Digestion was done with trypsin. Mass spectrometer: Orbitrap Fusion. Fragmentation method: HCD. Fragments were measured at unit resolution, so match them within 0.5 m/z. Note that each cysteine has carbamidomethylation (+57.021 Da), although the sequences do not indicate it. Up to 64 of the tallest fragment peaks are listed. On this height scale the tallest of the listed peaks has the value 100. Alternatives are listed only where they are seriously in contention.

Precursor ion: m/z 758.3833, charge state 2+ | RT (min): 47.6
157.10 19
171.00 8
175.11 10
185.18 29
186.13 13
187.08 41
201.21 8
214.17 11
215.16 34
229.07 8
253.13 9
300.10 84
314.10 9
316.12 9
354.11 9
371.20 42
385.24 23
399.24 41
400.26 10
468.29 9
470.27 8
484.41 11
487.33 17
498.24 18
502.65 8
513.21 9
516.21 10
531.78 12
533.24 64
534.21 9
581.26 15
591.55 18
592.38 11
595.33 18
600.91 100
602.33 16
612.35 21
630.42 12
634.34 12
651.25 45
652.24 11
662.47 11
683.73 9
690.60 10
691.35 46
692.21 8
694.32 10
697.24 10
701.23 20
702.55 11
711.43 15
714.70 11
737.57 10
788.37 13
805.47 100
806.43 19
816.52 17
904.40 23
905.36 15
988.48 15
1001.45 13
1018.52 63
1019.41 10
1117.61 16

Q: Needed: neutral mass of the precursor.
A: In daltons, 1514.752, from (m/z − 1.00728) × 2.

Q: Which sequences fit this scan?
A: ALDVVNVNGTPTCR
Reliability: very high, 99%

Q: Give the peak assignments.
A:
175.11	y1
533.24	y4
634.34	y5
691.35	y6
805.47	y7
904.40	y8
1018.52	y9
1117.61	y10
185.18	b2
300.10	b3
399.24	b4
498.24	b5
612.35	b6
711.43	b7
516.21	y4-NH3
788.37	y7-NH3
1001.45	y9-NH3
595.33	b6-NH3
694.32	b7-NH3
371.20	a4
470.27	a5
157.10	a2 or y1-H2O
400.26	b4 M+1
534.21	y4 M+1
692.21	y6 M+1
806.43	y7 M+1
905.36	y8 M+1
1019.41	y9 M+1